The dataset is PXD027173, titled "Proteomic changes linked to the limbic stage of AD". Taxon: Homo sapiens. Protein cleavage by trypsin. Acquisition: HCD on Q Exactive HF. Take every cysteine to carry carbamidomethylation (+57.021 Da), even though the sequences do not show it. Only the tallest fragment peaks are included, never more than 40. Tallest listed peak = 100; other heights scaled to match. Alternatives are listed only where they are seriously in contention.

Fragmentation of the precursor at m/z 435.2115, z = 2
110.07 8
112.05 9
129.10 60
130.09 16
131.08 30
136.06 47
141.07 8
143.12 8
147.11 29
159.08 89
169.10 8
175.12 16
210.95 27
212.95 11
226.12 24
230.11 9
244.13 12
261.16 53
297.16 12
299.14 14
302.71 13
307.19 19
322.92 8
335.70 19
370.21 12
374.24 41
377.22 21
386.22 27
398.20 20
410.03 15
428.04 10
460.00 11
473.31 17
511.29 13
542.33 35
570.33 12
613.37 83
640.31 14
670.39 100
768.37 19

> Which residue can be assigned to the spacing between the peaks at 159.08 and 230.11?
The match is alanine (A): gap 71.03, residue mass 71.04.

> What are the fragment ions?
147.11 = y1 +K; 261.16 = y2 +N; 374.24 = y3 +L; 473.31 = y4 +V; 640.31 = y5 +S[Phospho]; 768.37 = y7 +GA; 159.08 = b2 +TG; 230.11 = b3 +A; 129.10 = y1-H2O; 130.09 = y1-NH3; 244.13 = y2-NH3; 542.33 = y5-H3PO4; 613.37 = y6-H3PO4; 307.19 = y6-H3PO4++; 670.39 = y7-H3PO4; 335.70 = y7-H3PO4++; 141.07 = b2-H2O; 299.14 = b4-H3PO4; 398.20 = b5-H3PO4; 511.29 = b6-H3PO4; 131.08 = a2; 386.22 = p-H3PO4++

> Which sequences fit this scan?
- TGAS[Phospho]VLNK: almost certain

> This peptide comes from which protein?
ATP-dependent RNA helicase DDX1 (DDX1, Q92499), residues 83 to 90.

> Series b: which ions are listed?
b2 and b3.

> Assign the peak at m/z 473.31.
The ion y4 gives the peak at m/z 473.31; it corresponds to the last 4 residues (VLNK), charge 1+.

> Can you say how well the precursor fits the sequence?
Calculated m/z: 435.2101; error: +3.3 ppm.